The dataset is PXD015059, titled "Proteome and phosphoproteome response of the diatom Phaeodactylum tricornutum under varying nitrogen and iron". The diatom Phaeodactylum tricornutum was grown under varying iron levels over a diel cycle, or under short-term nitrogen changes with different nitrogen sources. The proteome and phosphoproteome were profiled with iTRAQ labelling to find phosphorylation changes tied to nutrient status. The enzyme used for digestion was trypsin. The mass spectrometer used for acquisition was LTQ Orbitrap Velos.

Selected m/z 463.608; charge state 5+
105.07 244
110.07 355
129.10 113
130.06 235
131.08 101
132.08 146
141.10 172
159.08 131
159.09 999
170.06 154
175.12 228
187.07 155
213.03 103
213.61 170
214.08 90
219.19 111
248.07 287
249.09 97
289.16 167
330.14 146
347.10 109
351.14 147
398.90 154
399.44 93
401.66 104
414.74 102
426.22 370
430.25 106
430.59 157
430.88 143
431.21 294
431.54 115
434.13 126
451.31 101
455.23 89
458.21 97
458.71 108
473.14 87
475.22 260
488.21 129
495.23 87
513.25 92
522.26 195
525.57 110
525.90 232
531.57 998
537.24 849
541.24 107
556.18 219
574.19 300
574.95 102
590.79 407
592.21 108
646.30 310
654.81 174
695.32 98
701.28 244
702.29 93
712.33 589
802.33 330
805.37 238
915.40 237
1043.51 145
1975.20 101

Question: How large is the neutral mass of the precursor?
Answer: The value is 2313.004 Da, the product of (m/z − 1.00728) and 5.

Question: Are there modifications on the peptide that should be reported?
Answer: The answer is yes: carbamidomethylation on C2 and carbamidomethylation on C15.

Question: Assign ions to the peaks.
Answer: immonium W = 159.09, y12+++ = 537.24, y11++ = 712.33, y9++ = 590.79, y3 = 426.22, immonium H = 110.07, y6 = 802.33, y10-NH3++ = 646.30, b6-H2O = 574.19, b2 = 248.07, y11+++ = 475.22, y5 = 701.28, y12++ = 805.37, y7 = 915.40, y1 = 175.12, y8++ = 522.26, y10++ = 654.81, y3++ = 213.61, y2 = 289.16, internal-GE = 187.07, y5++ = 351.14, y8 = 1043.51, internal-GT = 159.08, b4 = 434.13, internal-C(+57.02)GE = 347.10, y7++ isotope = 458.71, b6 = 592.21, y4 = 541.24, y6++ = 401.66, y13+++ = 574.95, internal-GT-CO = 131.08, y7++ = 458.21, y8-H2O++ = 513.25, b5-H2O = 473.14

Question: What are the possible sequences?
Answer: SC(+57.02)GEGTIWDQHKLTC(+57.02)DHNR (0.99)

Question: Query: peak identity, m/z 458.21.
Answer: m/z: 458.21 | Ion: y7++ | Description: the last 7 residues (LTCDHNR), charge 2+

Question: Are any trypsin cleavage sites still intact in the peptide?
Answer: 1 left uncut: after K12.

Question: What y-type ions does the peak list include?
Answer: y1, y2, y3, y4, y5, y6, y7, y8, y9, y10, y11, y12 and y13.

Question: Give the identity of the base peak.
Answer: m/z 159.09 is immonium W: the immonium ion of tryptophan.